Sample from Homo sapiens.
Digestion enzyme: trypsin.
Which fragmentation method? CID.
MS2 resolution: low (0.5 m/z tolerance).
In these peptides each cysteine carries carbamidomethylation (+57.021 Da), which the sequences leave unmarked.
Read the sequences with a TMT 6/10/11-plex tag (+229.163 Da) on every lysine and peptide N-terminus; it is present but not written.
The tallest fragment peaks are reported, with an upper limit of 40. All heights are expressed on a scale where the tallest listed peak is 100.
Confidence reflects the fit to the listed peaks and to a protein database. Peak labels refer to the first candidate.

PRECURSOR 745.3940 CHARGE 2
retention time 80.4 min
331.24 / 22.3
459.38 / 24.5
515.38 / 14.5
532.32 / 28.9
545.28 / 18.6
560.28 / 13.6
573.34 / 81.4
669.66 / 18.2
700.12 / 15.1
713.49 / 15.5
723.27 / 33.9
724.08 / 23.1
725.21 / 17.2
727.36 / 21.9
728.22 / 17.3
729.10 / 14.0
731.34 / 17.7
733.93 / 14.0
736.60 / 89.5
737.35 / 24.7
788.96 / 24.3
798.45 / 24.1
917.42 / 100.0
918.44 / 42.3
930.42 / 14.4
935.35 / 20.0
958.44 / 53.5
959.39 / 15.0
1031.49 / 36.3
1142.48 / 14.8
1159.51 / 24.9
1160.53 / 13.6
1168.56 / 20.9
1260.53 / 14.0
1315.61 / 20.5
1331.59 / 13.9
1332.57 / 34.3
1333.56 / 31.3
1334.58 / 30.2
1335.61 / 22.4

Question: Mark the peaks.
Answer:
532.32: y4
917.42: y7
1031.49: y8
1159.51: y9
331.24: b1
573.34: b3
798.45: b5
958.44: b6
1168.56: b8
1315.61: b9
1142.48: y9-NH3
545.28: a3
930.42: a6
459.38: b2 or y7++
736.60: prec-H2O++
918.44: y7 iso1
959.39: b6 iso1
1160.53: y9 iso1

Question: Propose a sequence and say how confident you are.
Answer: TQNPQCPIFR (prob. 99%)